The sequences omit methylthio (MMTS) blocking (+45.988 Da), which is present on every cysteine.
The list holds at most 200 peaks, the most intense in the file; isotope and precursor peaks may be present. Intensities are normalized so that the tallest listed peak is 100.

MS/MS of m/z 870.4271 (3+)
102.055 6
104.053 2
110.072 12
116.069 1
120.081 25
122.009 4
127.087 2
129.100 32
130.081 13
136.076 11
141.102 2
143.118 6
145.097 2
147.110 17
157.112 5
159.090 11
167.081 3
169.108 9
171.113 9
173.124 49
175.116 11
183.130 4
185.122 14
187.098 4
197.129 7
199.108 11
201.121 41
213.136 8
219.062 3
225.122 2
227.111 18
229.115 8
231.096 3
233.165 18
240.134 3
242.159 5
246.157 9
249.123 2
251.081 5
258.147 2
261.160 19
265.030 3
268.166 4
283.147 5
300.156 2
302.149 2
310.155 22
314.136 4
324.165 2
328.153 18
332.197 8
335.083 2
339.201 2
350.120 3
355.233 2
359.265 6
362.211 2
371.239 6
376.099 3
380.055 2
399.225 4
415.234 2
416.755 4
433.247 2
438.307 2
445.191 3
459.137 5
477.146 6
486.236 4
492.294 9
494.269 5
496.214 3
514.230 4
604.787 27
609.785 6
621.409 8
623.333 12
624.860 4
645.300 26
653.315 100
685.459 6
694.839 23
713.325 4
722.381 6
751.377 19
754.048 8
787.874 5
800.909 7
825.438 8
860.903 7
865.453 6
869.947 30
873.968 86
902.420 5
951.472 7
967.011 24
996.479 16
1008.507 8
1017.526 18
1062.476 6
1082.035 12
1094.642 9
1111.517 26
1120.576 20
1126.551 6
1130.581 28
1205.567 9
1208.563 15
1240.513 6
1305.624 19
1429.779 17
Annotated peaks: imm(E) = 102.055, imm(H) = 110.072, y1 = 147.110, imm(W) = 159.090, b2 = 201.121, b3 = 350.120, y3 = 359.265, internal CPE = 376.099, internal CPET = 477.146, internal TWPT = 486.236, internal PETW = 514.230, y7 = 685.459, y15 2+ = 825.438, y16-NH3 2+ = 865.453, y16 2+ = 873.968, y17 2+ = 967.011, y18 2+ = 1017.526, y19 2+ = 1082.035, y20 2+ = 1130.581
Proposed peptides:
1. SLCPETWPTWDGRPHDGVAVLVK [0.90]
Modifications: only the fixed ones
Molecular formula: C117H177N31O33S2
Mass error: +1.1 ppm
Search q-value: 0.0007
Source protein: Unconventional myosin-Ic (MYO1C, Q5ZLA6)
Location: 642-664
Species: Gallus gallus
Measured neutral mass: 2608.259 Da

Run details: The sample was taken from Gallus gallus. Sample conditions: strain: specific-pathogen-free White Leghorn; material: spleen; time: 4 days post-infection. Enzymatic digestion was performed using trypsin. Recorded on Q Exactive.